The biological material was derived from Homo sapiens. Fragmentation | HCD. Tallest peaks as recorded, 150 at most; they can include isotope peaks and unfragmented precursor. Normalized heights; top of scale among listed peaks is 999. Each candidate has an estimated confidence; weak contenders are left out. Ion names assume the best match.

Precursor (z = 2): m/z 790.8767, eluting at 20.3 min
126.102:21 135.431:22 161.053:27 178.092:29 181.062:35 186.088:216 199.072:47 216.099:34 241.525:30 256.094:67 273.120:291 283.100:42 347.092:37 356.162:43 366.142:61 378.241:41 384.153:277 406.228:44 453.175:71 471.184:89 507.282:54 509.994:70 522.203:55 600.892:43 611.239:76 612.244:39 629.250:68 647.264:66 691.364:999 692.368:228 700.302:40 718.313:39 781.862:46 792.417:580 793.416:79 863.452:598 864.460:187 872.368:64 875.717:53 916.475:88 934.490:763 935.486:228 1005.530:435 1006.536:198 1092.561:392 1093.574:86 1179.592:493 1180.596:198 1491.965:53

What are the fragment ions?
406.228 y4 | 507.282 y5 +T | 691.364 y7 +PS | 863.452 y9 +AT | 934.490 y10 +A | 1005.530 y11 +A | 1092.561 y12 +S | 1179.592 y13 +S | 647.264 b7 | 718.313 b8 +A | 916.475 y10-H2O | 199.072 b2-H2O | 256.094 b3-H2O | 384.153 b4-H2O | 471.184 b5-H2O | 629.250 b7-H2O | 700.302 b8-H2O | 872.368 b10-H2O | 781.862 precursor-H2O^2+ | 186.088 int GQ | 216.099 int QS | 273.120 int SGQ | 692.368 y7 iso1 | 864.460 y9 iso1 | 935.486 y10 iso1 | 1006.536 y11 iso1 | 1093.574 y12 iso1 | 1180.596 y13 iso1

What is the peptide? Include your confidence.
1. ESGQSSAAATPSTTGTK	99%

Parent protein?
C-Jun-amino-terminal kinase-interacting protein 3 (MAPK8IP3, Q9UPT6), residues 256 to 272.

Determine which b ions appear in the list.
b7 and b8.

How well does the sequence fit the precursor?
Error in ppm: +4.0 (calculated m/z 790.8736).

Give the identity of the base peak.
Ion: y7. m/z: 691.364. Corresponds to the last 7 residues (PSTTGTK), charge 1+.